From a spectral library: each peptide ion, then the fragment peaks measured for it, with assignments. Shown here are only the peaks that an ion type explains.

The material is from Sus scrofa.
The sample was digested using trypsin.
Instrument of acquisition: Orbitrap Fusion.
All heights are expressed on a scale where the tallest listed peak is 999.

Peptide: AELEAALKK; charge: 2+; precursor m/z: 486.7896
102.0549 76 E immonium
129.1019 351 y1-H2O
130.0860 103 y1-NH3
147.1124 158 y1
173.0918 867 a2
201.0867 999 b2
215.1382 100 internal EL-CO
242.1859 59 internal LK
243.1340 145 internal EL
272.1236 54 internal EAA
275.2079 170 y2
314.1706 177 b3
385.2103 143 internal LEAA
386.7506 477 y7 2+
388.2928 87 y3
442.2674 272 y8-H2O 2+
451.2723 118 y8 2+
459.3318 123 y4
530.3673 527 y5
641.3974 50 y6-H2O
659.4102 600 y6
772.4947 933 y7
ID confidence: 0.99